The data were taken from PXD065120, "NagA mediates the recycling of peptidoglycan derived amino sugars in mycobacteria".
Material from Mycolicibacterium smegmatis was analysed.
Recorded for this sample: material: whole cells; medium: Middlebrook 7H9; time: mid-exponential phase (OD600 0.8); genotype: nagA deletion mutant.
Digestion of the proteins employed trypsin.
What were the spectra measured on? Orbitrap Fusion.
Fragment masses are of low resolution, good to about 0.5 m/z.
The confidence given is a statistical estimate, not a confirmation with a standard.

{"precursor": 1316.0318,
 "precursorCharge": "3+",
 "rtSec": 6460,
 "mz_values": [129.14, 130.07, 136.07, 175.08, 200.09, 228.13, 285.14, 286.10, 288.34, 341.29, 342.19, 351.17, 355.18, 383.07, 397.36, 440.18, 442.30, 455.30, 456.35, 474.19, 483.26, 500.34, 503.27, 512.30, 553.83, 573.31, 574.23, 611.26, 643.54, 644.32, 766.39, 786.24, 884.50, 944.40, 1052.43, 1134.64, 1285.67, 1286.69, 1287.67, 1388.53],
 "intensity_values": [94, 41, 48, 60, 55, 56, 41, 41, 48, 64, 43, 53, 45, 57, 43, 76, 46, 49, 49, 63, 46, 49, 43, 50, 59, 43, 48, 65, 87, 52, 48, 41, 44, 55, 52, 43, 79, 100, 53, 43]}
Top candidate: LVQVLDNPTTSPFGNPIPGLTELGVTPGVNTEDVSLVR [0.60]
Precursor neutral mass: 3945.074 Da
Fragment assignments: y1 = 175.08, b3 = 341.29, b4 = 440.18, y4 = 474.19, y5 = 573.31, y12²⁺ = 643.54, y12 = 1285.67